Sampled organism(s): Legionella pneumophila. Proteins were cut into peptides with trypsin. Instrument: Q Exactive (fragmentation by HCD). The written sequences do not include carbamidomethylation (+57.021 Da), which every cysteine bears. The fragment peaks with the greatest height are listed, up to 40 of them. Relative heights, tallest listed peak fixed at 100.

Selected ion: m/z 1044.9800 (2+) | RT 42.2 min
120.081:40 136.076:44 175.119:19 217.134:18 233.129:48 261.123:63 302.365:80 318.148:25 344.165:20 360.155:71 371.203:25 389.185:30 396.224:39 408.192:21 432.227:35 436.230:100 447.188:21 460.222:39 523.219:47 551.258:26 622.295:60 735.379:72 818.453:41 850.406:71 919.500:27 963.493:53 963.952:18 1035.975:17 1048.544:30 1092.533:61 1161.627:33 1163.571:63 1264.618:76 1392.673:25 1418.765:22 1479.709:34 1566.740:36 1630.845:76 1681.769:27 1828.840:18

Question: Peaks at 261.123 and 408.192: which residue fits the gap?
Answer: Difference 147.069, in line with phenylalanine (F) (residue mass 147.068).

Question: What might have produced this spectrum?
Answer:
1. YPFDSSQTAEIDIADFNR	confident

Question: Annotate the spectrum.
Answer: F immonium 120.081 | Y immonium 136.076 | y1 175.119 | a2 233.129 | b2 261.123 | internal PFD 360.155 | b3 408.192 | y3 436.230 | internal PFDS 447.188 | b4 523.219 | y4 551.258 | y5 622.295 | y6 735.379 | y7 850.406 | y8 963.493 | precursor-H2O++ 1035.975 | y9 1092.533 | y10 1163.571 | y11 1264.618 | y12 1392.673 | y13 1479.709 | y14 1566.740 | y15 1681.769 | y16 1828.840

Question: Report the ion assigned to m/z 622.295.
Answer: The identity of the m/z 622.295 peak is y5: the last 5 residues (ADFNR), charge 1+.

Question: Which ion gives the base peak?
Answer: You are looking at y3 at m/z 436.230, which corresponds to the last 3 residues (FNR), charge 1+.